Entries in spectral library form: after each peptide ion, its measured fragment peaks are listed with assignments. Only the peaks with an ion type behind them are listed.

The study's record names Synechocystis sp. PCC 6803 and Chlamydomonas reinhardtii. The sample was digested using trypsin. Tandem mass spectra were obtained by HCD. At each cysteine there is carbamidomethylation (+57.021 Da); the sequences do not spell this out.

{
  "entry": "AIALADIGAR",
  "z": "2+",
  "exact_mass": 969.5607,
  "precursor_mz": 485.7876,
  "mz": [157.1334,185.1281,256.1653,416.2605,531.2874,602.3259,715.4089,786.4423],
  "intensity": [1000,566,288,377,169,354,294,837],
  "label": ["a2","b2","b3","y4","y5","y6","y7","y8"]
}
Match confidence: 99%

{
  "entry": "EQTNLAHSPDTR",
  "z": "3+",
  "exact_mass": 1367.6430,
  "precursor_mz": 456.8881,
  "mz": [209.1033,216.0974,240.0976,241.0816,276.1665,341.1439,356.6719,437.1759,488.2457,497.2400,556.2768,575.2770,712.3353,783.3710],
  "intensity": [126,297,385,92,1000,96,264,155,306,170,156,443,385,392],
  "label": ["int(AH)","int(TN)","b2-18","b2-17","y2","b3-18","y6(2+)","int(HSPD)","y4","y9-17(2+)","y10(2+)","y5","y6","y7"]
}
Match confidence: 99%

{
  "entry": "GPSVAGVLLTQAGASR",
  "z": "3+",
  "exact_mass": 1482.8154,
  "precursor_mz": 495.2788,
  "mz": [127.0863,155.0813,175.1194,228.1341,230.1121,245.1234,262.1504,390.2082,393.2166,461.2461,469.2413,550.2974,568.3061,572.2795,589.3032,653.4013,681.3884,690.3524,785.4232],
  "intensity": [196,235,177,219,164,153,273,840,189,1000,159,260,174,265,701,174,230,663,361],
  "label": ["a2","b2","y1","int(VAG)","int(TQ)","y2-17","y2","y4","y8-18(2+)","y5","b6","b7-18","b7","y6-17","y6","a8","b8","y7","y8-18"]
}
Match confidence: 99%

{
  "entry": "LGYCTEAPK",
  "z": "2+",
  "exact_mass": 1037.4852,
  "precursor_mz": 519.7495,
  "mz": [136.0755,143.1179,147.1126,171.1128,244.1654,315.2015,545.2924,705.3244,868.3851,925.4029],
  "intensity": [941,154,179,227,536,238,226,641,356,1000],
  "label": ["imm(Y)","a2","y1","b2","y2","y3","y5","y6","y7","y8"]
}
Match confidence: 99%